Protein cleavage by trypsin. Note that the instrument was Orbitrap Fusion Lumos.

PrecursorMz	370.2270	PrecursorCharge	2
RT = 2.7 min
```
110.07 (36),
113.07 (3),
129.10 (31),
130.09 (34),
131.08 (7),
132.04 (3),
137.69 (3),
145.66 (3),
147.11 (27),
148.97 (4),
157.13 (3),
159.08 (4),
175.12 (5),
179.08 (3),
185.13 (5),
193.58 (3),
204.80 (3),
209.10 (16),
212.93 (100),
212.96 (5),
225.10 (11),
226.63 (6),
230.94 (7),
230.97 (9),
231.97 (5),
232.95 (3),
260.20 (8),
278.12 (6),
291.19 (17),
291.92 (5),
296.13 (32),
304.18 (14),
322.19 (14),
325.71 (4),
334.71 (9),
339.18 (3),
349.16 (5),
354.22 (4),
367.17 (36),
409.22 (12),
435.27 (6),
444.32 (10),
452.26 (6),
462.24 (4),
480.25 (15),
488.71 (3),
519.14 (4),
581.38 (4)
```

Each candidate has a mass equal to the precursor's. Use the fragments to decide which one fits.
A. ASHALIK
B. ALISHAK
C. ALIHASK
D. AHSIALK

A = ASHALIK.

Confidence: 0.85
Other candidates: ASHALLK - 0.10
Fragment matches, taking the likeliest candidate: 110.07 imm. H, 129.10 y1-H2O, 130.09 y1-NH3, 131.08 a2, 147.11 y1, 157.13 internal-AL-CO, 159.08 b2, 185.13 internal-AL, 209.10 internal-HA, 225.10 internal-SH, 260.20 y2, 278.12 b3-H2O, 291.19 y5++, 296.13 b3, 322.19 internal-HAL, 325.71 y6-H2O++, 334.71 y6++, 339.18 a4, 349.16 b4-H2O, 367.17 b4, 409.22 internal-SHAL, 435.27 internal-HALI, 444.32 y4, 452.26 a5, 462.24 b5-H2O, 480.25 b5, 581.38 y5